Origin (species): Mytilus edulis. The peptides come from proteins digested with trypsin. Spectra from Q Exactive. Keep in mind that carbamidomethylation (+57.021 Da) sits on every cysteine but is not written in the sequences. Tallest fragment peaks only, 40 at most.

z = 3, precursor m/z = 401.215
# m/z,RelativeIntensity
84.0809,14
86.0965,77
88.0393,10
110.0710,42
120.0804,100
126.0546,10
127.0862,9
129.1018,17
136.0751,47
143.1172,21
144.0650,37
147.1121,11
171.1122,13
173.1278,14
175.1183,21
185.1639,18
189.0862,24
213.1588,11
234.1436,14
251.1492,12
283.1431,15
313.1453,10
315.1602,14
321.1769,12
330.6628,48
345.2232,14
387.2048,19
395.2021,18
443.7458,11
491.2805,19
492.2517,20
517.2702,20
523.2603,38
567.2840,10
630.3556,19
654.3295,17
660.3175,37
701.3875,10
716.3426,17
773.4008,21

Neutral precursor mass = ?
Subtract 1.00728 from the m/z and multiply the result by 3: 1200.623 Da.

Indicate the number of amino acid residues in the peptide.
Length: 10 residues.

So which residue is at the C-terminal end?
That is arginine (R).

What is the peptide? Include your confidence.
DTVILHQYGR
Estimated probability: 0.99
Other candidates: nothing close

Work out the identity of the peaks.
| m/z | ion |
|---|---|
| 86.10 | immonium L/I |
| 88.04 | a1 |
| 110.07 | immonium H |
| 136.08 | immonium Y |
| 175.12 | y1 |
| 185.16 | internal VI-CO |
| 189.09 | a2 |
| 213.16 | internal VI |
| 251.15 | internal LH |
| 330.66 | y5++ |
| 387.20 | y6++ |
| 395.20 | y3 |
| 443.75 | y7++ |
| 523.26 | y4 |
| 660.32 | y5 |
| 773.40 | y6 |

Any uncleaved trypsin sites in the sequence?
It has none.

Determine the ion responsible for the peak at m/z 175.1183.
At m/z 175.1183: y1, corresponding to the last residue (R), charge 1+.